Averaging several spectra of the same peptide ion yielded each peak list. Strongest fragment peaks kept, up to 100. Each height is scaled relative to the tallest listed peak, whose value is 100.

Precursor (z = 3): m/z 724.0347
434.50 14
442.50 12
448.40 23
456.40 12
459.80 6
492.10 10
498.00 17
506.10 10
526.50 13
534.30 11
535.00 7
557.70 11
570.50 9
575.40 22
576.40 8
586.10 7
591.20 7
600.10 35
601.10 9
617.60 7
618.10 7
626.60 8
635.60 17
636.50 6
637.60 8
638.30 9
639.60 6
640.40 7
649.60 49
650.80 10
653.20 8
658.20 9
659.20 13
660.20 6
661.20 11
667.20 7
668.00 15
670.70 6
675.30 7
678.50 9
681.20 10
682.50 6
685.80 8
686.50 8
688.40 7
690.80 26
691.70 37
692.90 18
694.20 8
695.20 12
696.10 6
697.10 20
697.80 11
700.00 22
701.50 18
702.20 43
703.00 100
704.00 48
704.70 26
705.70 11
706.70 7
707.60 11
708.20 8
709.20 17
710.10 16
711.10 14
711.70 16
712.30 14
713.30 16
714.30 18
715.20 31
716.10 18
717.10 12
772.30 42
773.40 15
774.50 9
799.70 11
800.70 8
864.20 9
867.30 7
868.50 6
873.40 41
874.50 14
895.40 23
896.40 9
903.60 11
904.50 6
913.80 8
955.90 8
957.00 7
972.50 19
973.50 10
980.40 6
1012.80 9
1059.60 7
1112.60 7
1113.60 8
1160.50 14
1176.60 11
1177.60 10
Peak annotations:
649.60  b11(2+)
772.30  y7
873.40  y8
600.10  b10(2+)
895.40  b7
448.40  b7(2+)
700.00  b12(2+)
972.50  y9
773.40  y7 M+1
874.50  y8 M+1
526.50  b9(2+)
1176.60  y11
973.50  y9 M+1
1177.60  y11 M+1
638.30  y12(2+)
896.40  b7 M+1
955.90  b17(2+)
675.30  y6
Peptide: RNWLMGHVGM(ox)VTPTEQGLK
Confidence: probable
Also possible: RNWLM(ox)GHVGMVTPTEQGLK (outside chance)
Elemental formula: C94H152N28O27S2
Monoisotopic mass: 2169.0823 Da
Explained intensity: 25%
Backbone bonds with an ion: 8 of 18
From protein: Cytochrome P450 4F1 (Cyp4f1, P33274)
Protein positions: 57-75
Order not shown by the fragments: R1-H7, T14-G17, L18-K19

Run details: Species sampled: Rattus norvegicus. Fragmentation type: CID. Expect fragment mass errors of up to 0.5 m/z.